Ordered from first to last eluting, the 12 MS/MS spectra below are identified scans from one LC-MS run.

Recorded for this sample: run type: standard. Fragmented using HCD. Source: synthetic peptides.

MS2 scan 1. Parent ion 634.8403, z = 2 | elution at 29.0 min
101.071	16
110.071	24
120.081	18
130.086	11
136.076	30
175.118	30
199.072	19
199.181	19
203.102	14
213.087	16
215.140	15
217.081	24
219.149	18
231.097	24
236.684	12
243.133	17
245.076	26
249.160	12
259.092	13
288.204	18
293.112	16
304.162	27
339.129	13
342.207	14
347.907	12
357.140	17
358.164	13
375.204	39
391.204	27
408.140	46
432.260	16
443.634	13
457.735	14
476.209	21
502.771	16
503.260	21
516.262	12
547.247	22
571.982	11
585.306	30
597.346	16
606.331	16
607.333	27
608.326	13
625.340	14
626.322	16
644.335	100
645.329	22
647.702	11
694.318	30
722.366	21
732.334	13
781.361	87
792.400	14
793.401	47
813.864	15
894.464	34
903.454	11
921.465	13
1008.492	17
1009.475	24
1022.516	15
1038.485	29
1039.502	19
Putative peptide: VFQLHPDGTVR
ID confidence: very high, 99%
Theoretical neutral mass: 1267.6673 Da | Matched intensity: 33% | Precursor neutral mass: 1267.666 Da | Stretches of unproven order: F2-Q3, P6-D7, T9-V10
Fragment assignments: {"101.071": "imm(Q)", "110.071": "imm(H)", "120.081": "imm(F)", "175.118": "y1", "219.149": "a2", "375.204": "b3", "391.204": "y7(2+)", "432.260": "y4", "502.771": "y9-18(2+)", "503.260": "y9-17(2+)", "585.306": "y10(2+)", "607.333": "b5-18", "608.326": "b5-17", "625.340": "b5", "626.322": "precursor-17(2+)", "644.335": "y6", "894.464": "b8"}

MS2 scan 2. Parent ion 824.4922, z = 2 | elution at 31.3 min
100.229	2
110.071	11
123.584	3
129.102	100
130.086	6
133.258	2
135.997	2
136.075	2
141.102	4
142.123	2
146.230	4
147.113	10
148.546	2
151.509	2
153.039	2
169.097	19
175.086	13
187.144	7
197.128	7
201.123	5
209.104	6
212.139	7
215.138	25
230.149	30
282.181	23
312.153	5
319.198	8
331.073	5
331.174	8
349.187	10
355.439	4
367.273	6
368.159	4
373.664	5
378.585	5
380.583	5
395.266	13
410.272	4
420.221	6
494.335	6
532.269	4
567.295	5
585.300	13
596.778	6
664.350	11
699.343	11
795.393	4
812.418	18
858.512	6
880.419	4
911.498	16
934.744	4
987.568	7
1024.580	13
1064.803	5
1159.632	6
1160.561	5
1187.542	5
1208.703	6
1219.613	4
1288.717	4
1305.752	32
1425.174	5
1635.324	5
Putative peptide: ITKPALLVLNHETAK
ID confidence: very high, 99%
Theoretical neutral mass: 1646.9719 Da | Matched intensity: 56% | Precursor neutral mass: 1646.970 Da | Stretches of unproven order: I1-T2, A5-L6, V8-L9, H11-E12, T13-A14
Fragment assignments: {"110.071": "imm(H)", "129.102": "y1-18", "130.086": "y1-17", "147.113": "y1", "187.144": "a2", "197.128": "b2-18", "201.123": "y2-17", "215.138": "b2", "282.181": "int. PAL", "319.198": "y3", "368.159": "int. HET", "395.266": "int. PALL", "410.272": "b8-17(2+)", "494.335": "int. PALLV", "567.295": "y5-18", "585.300": "y5", "699.343": "y6", "795.393": "y7-17", "911.498": "y8", "1024.580": "y9", "1208.703": "y11", "1288.717": "y12-17", "1305.752": "y12"}

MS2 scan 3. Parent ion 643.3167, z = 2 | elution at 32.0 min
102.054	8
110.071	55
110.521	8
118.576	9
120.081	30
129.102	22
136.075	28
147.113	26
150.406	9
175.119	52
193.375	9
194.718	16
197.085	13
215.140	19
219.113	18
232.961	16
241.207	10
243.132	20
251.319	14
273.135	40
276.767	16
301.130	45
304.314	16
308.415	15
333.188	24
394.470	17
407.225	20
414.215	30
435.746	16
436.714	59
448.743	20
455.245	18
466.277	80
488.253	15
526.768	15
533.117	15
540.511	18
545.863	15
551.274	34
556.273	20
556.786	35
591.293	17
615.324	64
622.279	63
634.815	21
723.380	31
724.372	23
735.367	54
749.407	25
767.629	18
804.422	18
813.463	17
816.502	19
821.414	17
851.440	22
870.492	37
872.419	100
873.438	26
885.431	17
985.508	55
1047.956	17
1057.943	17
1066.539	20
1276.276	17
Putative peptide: NWLHISSDASR
ID confidence: very high, 99%
Theoretical neutral mass: 1284.6211 Da | Matched intensity: 39% | Precursor neutral mass: 1284.619 Da | Stretches of unproven order: N1-W2, S6-D8, A9-S10
Fragment assignments: {"110.071": "imm(H)", "175.119": "y1", "273.135": "a2", "301.130": "b2", "333.188": "y3", "414.215": "b3", "436.714": "y8(2+)", "551.274": "b4", "556.273": "b10(2+)", "622.279": "y6", "634.815": "precursor-17(2+)", "735.367": "y7", "872.419": "y8", "985.508": "y9"}

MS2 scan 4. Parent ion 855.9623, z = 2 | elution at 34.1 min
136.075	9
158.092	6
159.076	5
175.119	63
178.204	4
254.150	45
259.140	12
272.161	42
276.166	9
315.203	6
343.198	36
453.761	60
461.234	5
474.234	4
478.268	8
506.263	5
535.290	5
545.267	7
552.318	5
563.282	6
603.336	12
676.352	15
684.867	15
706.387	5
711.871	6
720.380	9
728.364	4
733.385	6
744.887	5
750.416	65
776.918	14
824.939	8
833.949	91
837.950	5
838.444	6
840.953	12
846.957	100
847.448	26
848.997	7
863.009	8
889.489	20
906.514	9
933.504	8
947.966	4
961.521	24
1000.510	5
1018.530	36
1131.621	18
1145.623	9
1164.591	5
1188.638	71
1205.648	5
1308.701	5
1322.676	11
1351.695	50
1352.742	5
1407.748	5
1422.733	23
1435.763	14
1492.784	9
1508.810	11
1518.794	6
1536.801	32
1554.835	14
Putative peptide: ASLAYGIERPTYITR
ID confidence: very high, 99%
Theoretical neutral mass: 1709.9101 Da | Matched intensity: 79% | Precursor neutral mass: 1709.910 Da | Stretches of unproven order: A1-S2, I7-E8, P10-T11
Fragment assignments: {"136.075": "imm(Y)", "158.092": "y1-17", "159.076": "b2", "175.119": "y1", "254.150": "b3-18", "259.140": "y2-17", "272.161": "b3", "276.166": "y2", "315.203": "a4", "343.198": "b4", "453.761": "y7(2+)", "478.268": "a5", "506.263": "b5", "535.290": "y4-17", "545.267": "b6-18", "552.318": "y4", "563.282": "b6", "603.336": "y10(2+)", "676.352": "y11-17(2+)", "684.867": "y11(2+)", "711.871": "y12-17(2+)", "720.380": "y12(2+)", "733.385": "y6-17", "750.416": "y6", "776.918": "y13(2+)", "846.957": "precursor-18(2+)", "847.448": "precursor-17(2+)", "889.489": "y7-17", "906.514": "y7", "961.521": "b9", "1018.530": "y8-17", "1131.621": "y9-17", "1188.638": "y10-17", "1322.676": "b12", "1351.695": "y11-17", "1422.733": "y12-17", "1435.763": "b13", "1508.810": "a14", "1518.794": "b14-18", "1536.801": "b14"}

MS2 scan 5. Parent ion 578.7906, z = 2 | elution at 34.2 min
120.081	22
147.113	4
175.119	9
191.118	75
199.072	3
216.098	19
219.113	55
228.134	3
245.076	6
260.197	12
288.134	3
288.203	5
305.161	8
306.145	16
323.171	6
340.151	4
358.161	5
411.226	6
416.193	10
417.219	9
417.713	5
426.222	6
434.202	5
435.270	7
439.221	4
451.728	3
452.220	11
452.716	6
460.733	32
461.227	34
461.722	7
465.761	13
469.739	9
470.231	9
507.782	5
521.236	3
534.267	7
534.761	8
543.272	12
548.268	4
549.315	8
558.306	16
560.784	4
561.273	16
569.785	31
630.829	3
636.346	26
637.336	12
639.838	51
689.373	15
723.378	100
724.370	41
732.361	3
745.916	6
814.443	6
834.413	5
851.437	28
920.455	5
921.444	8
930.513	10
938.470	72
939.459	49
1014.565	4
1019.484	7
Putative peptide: AFSQSSNFLR
ID confidence: very high, 99%
Theoretical neutral mass: 1155.5673 Da | Matched intensity: 64% | Precursor neutral mass: 1155.567 Da | Stretches of unproven order: none
Fragment assignments: {"120.081": "imm(F)", "175.119": "y1", "191.118": "a2", "216.098": "int. SQ", "219.113": "b2", "288.134": "b3-18", "288.203": "y2", "306.145": "b3", "416.193": "b4-18", "417.219": "y7-18(2+)", "417.713": "y7-17(2+)", "426.222": "y7(2+)", "434.202": "b4", "435.270": "y3", "460.733": "y8-18(2+)", "461.227": "y8-17(2+)", "469.739": "y8(2+)", "521.236": "b5", "534.267": "y9-18(2+)", "534.761": "y9-17(2+)", "543.272": "y9(2+)", "549.315": "y4", "569.785": "precursor-18(2+)", "636.346": "y5", "723.378": "y6", "834.413": "y7-17", "851.437": "y7", "920.455": "y8-18", "921.444": "y8-17", "938.470": "y8"}

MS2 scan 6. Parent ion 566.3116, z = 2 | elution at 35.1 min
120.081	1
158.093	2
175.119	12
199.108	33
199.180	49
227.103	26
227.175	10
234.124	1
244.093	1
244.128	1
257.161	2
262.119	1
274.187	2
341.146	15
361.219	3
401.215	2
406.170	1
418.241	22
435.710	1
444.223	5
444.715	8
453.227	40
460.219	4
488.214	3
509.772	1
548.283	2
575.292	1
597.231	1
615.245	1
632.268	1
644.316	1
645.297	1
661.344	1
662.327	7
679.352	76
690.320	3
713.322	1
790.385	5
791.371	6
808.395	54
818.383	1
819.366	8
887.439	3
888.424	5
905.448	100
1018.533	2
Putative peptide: ILPENFGSVR
ID confidence: very high, 99%
Theoretical neutral mass: 1130.6084 Da | Matched intensity: 95% | Precursor neutral mass: 1130.609 Da | Stretches of unproven order: N5-F6
Fragment assignments: {"120.081": "imm(F)", "158.093": "y1-17", "175.119": "y1", "199.108": "int. PE-28", "199.180": "a2", "227.103": "int. PE", "227.175": "b2", "234.124": "int. NF-28", "244.093": "int. EN", "244.128": "int. GSV", "257.161": "y2-17", "262.119": "int. NF", "274.187": "y2", "341.146": "int. PEN", "361.219": "y3", "401.215": "y4-17", "406.170": "int. NFGS", "418.241": "y4", "444.223": "y8-18(2+)", "444.715": "y8-17(2+)", "453.227": "y8(2+)", "488.214": "int. PENF", "509.772": "y9(2+)", "548.283": "y5-17", "632.268": "int. PENFGS", "661.344": "y6-18", "662.327": "y6-17", "679.352": "y6", "790.385": "y7-18", "791.371": "y7-17", "808.395": "y7", "887.439": "y8-18", "888.424": "y8-17", "905.448": "y8", "1018.533": "y9"}

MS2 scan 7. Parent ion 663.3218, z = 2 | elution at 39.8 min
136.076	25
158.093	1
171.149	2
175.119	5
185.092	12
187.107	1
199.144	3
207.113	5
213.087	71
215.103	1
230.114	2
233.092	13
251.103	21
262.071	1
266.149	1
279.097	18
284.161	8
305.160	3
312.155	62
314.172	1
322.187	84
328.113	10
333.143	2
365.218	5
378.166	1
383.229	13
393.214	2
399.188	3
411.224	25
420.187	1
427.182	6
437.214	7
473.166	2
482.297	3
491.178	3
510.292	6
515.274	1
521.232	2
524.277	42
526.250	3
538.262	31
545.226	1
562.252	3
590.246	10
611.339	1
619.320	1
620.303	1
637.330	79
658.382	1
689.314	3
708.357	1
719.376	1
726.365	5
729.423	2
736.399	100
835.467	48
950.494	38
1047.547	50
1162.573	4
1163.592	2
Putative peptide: YDPDVVVTDFR
ID confidence: very high, 99%
Theoretical neutral mass: 1324.6299 Da | Matched intensity: 91% | Precursor neutral mass: 1324.629 Da | Stretches of unproven order: none
Fragment assignments: {"136.076": "imm(Y)", "158.093": "y1-17", "171.149": "int. VV-28", "175.119": "y1", "185.092": "int. DP-28", "187.107": "int. DV-28", "199.144": "int. VV", "213.087": "int. DP", "215.103": "int. DV", "251.103": "a2", "279.097": "b2", "305.160": "y2-17", "312.155": "int. PDV", "314.172": "int. DVV", "322.187": "y2", "328.113": "int. DPD", "411.224": "int. PDVV", "420.187": "y3-17", "427.182": "int. DPDV", "437.214": "y3", "473.166": "b4-18", "491.178": "b4", "510.292": "int. PDVVV", "515.274": "y9-18(2+)", "521.232": "y4-17", "524.277": "y9(2+)", "538.262": "y4", "562.252": "a5", "590.246": "b5", "611.339": "int. PDVVVT", "619.320": "y5-18", "620.303": "y5-17", "637.330": "y5", "689.314": "b6", "719.376": "y6-17", "736.399": "y6", "835.467": "y7", "950.494": "y8", "1047.547": "y9", "1162.573": "y10"}

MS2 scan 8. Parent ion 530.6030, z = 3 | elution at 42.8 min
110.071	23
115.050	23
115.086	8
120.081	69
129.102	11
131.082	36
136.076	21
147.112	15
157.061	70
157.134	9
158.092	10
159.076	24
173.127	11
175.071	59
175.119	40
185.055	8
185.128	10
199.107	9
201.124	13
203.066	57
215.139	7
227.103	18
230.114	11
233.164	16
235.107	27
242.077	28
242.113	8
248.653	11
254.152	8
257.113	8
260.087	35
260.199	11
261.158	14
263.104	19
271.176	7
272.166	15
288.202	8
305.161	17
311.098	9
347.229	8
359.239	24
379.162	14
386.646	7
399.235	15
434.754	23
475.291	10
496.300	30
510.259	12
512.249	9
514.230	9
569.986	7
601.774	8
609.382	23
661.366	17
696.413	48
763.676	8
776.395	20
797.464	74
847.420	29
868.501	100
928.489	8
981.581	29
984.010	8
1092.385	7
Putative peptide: SDGSDFLATSLHAIR
ID confidence: very high, 99%
Theoretical neutral mass: 1588.7845 Da | Matched intensity: 62% | Precursor neutral mass: 1588.787 Da | Stretches of unproven order: S1-D2, S4-F6
Fragment assignments: {"110.071": "imm(H)", "120.081": "imm(F)", "157.134": "int. LA-28", "158.092": "y1-17", "173.127": "int. SL-28", "175.071": "a2", "175.119": "y1", "185.055": "b2-18", "185.128": "int. LA", "201.124": "int. SL", "203.066": "b2", "233.164": "int. FL-28", "235.107": "int. DF-28", "242.077": "b3-18", "248.653": "y4(2+)", "260.087": "b3", "261.158": "int. FL", "263.104": "int. DF", "271.176": "y2-17", "288.202": "y2", "359.239": "y3", "399.235": "y7(2+)", "434.754": "y8(2+)", "496.300": "y4", "609.382": "y5", "696.413": "y6", "797.464": "y7", "868.501": "y8", "981.581": "y9"}

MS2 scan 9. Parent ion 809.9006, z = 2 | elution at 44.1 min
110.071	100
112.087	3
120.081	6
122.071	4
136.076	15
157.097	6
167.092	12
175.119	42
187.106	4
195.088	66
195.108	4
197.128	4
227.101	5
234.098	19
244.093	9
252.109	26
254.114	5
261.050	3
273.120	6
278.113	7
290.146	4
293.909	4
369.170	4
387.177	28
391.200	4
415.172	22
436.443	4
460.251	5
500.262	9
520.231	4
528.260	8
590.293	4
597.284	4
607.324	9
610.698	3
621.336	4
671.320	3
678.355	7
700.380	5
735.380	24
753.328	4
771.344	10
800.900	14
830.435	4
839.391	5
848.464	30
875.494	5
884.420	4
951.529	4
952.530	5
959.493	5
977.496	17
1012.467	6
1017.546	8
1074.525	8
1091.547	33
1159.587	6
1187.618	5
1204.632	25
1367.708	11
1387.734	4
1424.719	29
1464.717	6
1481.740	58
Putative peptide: HGGYLNELGAFGLDR
ID confidence: very high, 99%
Theoretical neutral mass: 1617.7900 Da | Matched intensity: 86% | Precursor neutral mass: 1617.787 Da | Stretches of unproven order: G12-L13
Fragment assignments: {"110.071": "imm(H)", "112.087": "imm(R-17)", "120.081": "imm(F)", "136.076": "imm(Y)", "167.092": "a2", "175.119": "y1", "195.088": "b2", "234.098": "b3-18", "244.093": "int. NE", "252.109": "b3", "273.120": "y2-17", "278.113": "int. GGY", "290.146": "y2", "387.177": "a4", "391.200": "int. YLN", "415.172": "b4", "460.251": "y4", "500.262": "a5", "528.260": "b5", "590.293": "y5-17", "607.324": "y5", "678.355": "y6", "735.380": "y7", "753.328": "b7-18", "771.344": "b7", "800.900": "precursor-18(2+)", "848.464": "y8", "884.420": "b8", "959.493": "y9-18", "977.496": "y9", "1074.525": "y10-17", "1091.547": "y10", "1187.618": "y11-17", "1204.632": "y11", "1367.708": "y12", "1424.719": "y13", "1464.717": "y14-17", "1481.740": "y14"}

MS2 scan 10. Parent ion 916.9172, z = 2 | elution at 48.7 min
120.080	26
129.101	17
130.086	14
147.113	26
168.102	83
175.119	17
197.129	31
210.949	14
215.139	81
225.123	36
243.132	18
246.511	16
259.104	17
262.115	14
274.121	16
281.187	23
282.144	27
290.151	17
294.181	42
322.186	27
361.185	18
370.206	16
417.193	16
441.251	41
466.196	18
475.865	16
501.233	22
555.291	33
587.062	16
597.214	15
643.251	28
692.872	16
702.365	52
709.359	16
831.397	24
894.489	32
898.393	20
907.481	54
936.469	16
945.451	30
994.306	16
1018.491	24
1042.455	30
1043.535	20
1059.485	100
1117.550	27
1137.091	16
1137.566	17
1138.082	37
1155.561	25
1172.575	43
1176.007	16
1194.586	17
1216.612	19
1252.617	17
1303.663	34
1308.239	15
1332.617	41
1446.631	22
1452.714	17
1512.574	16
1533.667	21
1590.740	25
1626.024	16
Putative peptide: EIGSNC(+57.02)LNNEFNFFK
ID confidence: very high, 99%
Theoretical neutral mass: 1831.8199 Da | Matched intensity: 49% | Precursor neutral mass: 1831.820 Da | Stretches of unproven order: E1-I2
Fragment assignments: {"120.080": "imm(F)", "129.101": "y1-18", "130.086": "y1-17", "147.113": "y1", "215.139": "a2", "225.123": "b2-18", "243.132": "b2", "259.104": "int. GSN", "274.121": "int. C(+57.02)L", "282.144": "b3-18", "294.181": "y2", "441.251": "y3", "501.233": "b5", "555.291": "y4", "643.251": "b6-18", "702.365": "y5", "831.397": "y6", "945.451": "y7", "1042.455": "y8-17", "1059.485": "y8", "1155.561": "y9-17", "1172.575": "y9", "1332.617": "y10", "1446.631": "y11", "1533.667": "y12"}

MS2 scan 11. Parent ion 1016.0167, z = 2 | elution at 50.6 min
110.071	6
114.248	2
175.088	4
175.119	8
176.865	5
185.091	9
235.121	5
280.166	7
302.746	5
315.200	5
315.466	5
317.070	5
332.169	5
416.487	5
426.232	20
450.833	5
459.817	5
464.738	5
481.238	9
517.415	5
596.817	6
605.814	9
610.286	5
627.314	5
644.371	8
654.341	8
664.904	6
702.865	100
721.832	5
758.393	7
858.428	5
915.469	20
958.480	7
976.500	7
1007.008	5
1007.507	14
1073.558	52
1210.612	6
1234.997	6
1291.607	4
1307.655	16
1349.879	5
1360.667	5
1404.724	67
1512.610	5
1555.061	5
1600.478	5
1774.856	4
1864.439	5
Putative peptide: NSPSLQPPHPGSSTPTLASR
ID confidence: high, 90%
Theoretical neutral mass: 2030.0181 Da | Matched intensity: 77% | Precursor neutral mass: 2030.019 Da | Stretches of unproven order: N1-S2, P3-Q6, G11-T14, P15-S19
Fragment assignments: {"110.071": "imm(H)", "175.119": "y1", "185.091": "int. SP", "235.121": "int. PH", "426.232": "int. PSLQ", "481.238": "b5-18", "596.817": "y12-18(2+)", "605.814": "y12(2+)", "610.286": "b6-17", "627.314": "b6", "644.371": "y6", "654.341": "y13(2+)", "702.865": "y14(2+)", "758.393": "y15-17(2+)", "858.428": "y17-17(2+)", "915.469": "y18(2+)", "958.480": "b9", "976.500": "y10", "1007.008": "precursor-18(2+)", "1007.507": "precursor-17(2+)", "1073.558": "y11", "1210.612": "y12", "1307.655": "y13", "1404.724": "y14"}

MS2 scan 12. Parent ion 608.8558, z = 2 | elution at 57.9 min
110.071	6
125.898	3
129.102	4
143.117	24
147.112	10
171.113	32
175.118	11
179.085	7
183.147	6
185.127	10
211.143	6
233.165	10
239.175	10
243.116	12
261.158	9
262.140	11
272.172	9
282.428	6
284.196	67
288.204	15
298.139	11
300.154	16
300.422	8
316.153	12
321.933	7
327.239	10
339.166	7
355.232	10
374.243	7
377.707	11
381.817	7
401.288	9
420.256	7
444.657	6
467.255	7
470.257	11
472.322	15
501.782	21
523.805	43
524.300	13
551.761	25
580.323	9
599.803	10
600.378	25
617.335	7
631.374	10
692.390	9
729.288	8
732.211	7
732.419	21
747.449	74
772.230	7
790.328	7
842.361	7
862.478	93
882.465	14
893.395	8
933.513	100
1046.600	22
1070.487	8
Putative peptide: GLLADFQALLR
ID confidence: very high, 99%
Theoretical neutral mass: 1215.6976 Da | Matched intensity: 62% | Precursor neutral mass: 1215.697 Da | Stretches of unproven order: G1-L2
Fragment assignments: {"143.117": "a2", "171.113": "b2", "175.118": "y1", "185.127": "int. LA", "284.196": "b3", "288.204": "y2", "300.154": "int. LAD", "327.239": "a4", "355.232": "b4", "401.288": "y3", "467.255": "y8(2+)", "470.257": "b5", "472.322": "y4", "523.805": "y9(2+)", "600.378": "y5", "617.335": "b6", "747.449": "y6", "862.478": "y7", "933.513": "y8", "1046.600": "y9"}